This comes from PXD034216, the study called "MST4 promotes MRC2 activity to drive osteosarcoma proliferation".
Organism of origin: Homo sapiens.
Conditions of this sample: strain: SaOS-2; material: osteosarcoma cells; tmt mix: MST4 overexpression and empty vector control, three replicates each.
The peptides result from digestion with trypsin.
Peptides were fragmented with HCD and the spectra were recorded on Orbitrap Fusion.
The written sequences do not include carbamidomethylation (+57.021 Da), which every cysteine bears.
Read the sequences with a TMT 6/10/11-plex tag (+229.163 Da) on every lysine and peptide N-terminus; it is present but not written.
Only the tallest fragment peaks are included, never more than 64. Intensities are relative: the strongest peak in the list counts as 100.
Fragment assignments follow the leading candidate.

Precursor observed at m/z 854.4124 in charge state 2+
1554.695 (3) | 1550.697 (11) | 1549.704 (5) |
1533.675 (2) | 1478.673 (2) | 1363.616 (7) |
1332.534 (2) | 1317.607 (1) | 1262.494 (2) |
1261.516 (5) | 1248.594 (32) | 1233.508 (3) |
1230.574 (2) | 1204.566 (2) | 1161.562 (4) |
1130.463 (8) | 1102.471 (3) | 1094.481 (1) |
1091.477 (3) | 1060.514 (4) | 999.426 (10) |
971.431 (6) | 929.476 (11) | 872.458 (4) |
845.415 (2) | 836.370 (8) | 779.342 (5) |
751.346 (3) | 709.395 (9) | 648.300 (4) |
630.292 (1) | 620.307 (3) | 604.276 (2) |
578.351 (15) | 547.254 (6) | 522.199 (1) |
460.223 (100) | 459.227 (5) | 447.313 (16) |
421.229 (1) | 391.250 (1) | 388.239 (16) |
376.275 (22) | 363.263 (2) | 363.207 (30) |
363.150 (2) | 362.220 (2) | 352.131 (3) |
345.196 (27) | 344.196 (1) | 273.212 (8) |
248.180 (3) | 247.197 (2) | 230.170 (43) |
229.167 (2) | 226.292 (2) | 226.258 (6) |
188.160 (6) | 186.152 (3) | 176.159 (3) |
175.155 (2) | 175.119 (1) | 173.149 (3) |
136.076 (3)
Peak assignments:
376.275	y1 +K
447.313	y2 +A
578.351	y3 +M
709.395	y4 +M
872.458	y5 +Y
929.476	y6 +G
1060.514	y7 +M
1161.562	y8 +T
1248.594	y9 +S
1363.616	y10 +N(deam)
345.196	b1 +D
460.223	b2 +N(deam)
547.254	b3 +S
648.300	b4 +T
779.342	b5 +M
836.370	b6 +G
999.426	b7 +Y
1130.463	b8 +M
1261.516	b9 +M
1332.534	b10 +A
1230.574	y9-H2O
630.292	b4-H2O
620.307	a4
751.346	a5
971.431	a7
1102.471	a8
1233.508	a9
352.131	internal MGY
136.076	Y immonium
230.170	tag ion
First choice: DN(deam)STMGYMMAK
P(correct): 99%
Molecular formula: C66[13C]8H120N14[15N]2O23S3
Precursor error: +1.1 ppm
Matched intensity: 73%
Bond coverage: 10 of 10
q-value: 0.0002
Neutral mass: 1706.810 Da